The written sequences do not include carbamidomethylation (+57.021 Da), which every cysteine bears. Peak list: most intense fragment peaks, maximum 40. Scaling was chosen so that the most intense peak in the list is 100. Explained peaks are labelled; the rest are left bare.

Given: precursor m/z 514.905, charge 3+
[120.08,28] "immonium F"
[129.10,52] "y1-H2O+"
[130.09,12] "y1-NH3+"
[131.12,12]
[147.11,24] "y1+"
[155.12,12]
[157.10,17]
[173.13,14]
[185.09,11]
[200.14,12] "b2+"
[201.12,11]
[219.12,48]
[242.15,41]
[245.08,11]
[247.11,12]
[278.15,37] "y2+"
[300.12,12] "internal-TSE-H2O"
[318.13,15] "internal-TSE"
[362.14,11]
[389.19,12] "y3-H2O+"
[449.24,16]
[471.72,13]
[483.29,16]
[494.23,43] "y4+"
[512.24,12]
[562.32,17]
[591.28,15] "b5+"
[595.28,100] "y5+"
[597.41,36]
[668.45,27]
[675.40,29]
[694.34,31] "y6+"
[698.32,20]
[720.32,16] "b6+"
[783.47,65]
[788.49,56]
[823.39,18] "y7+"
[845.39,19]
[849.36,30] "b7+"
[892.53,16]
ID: AKDEFEEVTSEMK
How sure: 0.99
Mods: none; Elemental formula: C65H103N15O26S; Intensity explained: 46%; Source protein: Flagellar assembly protein FliH (fliH, A0AA86DYN7); Position in protein: 124-136; Taxon: Sulfurospirillum multivorans; Measured neutral mass: 1541.693 Da
Probable second peptide in the scan: IQILLTNSK, charge 2, m/z 515.32; its peaks: 242.15 -> b2+, 449.24 -> y4+, 562.32 -> y5+, 675.40 -> y6+, 788.49 -> y7+

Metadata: Species listed for the study: Sulfurospirillum multivorans and Sulfurospirillum cavolei NBRC 109482. The sample: material: cells; extract: crude extract, short SDS gel cleanup. The proteins underwent trypsin digestion. Fragmentation by HCD; spectra measured on Orbitrap Fusion.